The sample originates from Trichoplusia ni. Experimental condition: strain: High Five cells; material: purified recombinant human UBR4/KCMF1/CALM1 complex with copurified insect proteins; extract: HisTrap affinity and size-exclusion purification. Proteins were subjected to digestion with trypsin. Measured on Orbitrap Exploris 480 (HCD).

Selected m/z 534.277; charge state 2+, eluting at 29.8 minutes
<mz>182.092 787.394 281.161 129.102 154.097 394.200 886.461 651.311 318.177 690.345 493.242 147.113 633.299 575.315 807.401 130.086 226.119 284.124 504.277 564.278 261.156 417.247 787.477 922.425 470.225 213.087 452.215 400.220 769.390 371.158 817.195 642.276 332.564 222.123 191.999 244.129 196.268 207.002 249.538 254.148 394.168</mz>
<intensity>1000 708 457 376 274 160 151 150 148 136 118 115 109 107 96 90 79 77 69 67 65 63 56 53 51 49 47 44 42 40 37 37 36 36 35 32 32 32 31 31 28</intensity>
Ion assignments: none made
ID: none found
Precursor neutral mass: 1066.539 Da